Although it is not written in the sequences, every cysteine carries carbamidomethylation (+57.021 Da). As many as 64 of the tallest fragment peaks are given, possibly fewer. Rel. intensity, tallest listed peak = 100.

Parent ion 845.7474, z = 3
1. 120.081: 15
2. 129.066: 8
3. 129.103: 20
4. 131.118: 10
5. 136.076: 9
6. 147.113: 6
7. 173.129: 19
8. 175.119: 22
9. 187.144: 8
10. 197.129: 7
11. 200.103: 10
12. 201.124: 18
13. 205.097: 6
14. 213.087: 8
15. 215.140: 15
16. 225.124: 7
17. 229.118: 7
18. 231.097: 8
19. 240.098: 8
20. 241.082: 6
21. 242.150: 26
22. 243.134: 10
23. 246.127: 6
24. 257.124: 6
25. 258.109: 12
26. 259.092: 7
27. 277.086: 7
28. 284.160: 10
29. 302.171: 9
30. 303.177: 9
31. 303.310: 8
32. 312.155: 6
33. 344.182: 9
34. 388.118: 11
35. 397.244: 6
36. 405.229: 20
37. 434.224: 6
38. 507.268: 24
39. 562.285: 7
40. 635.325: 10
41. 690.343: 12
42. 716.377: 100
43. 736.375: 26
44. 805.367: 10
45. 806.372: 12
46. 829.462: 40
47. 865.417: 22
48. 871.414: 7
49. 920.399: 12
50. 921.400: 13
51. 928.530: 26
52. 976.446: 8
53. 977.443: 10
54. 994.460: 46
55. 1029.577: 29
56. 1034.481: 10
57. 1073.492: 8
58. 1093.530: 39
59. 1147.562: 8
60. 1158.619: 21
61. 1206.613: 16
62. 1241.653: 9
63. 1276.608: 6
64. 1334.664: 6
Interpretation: LQEDKEQMAQQLVEETQGFQR (confidence 0.99)
Molecular formula: C106H171N31O39S
Error: +5.2 ppm
Explained intensity: 33%
Backbone bonds with an ion: 13 of 20
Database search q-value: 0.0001
Source protein: Plectin (Plec, Q9QXS1)
Organism: Mus musculus
Observed mass: 2534.220 Da
Order not fixed by the main ion series: L1-Q2, E3-Q7, M8-A9, G18-F19
Labelled peaks: imm(F) (120.081) | y(1) (175.119) | b(2)-NH3 (225.124) | b(2) (242.150) | y(2) (303.177) | y(4) (507.268) | y(5) (635.325) | y(6) (736.375) | y(7) (865.417) | b(7) (871.414) | y(8)-H2O (976.446) | y(8) (994.460) | b(18)-H2O²⁺ (1034.481) | b(9) (1073.492) | y(9) (1093.530) | y(10) (1206.613) | y(11) (1334.664)
Looks chimeric with: TVTLELLDNGAGADATK (2+), giving y(1) (147.113) | b(2) (201.124) | b(3) (302.171) | y(4) (434.224) | y(6) (562.285) | y(8) (690.343)

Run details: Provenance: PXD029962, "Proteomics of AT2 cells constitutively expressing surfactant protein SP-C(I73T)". Organism(s): Mus musculus. Protein cleavage by trypsin. Fragmentation was carried out by HCD, with Q Exactive HF as the instrument.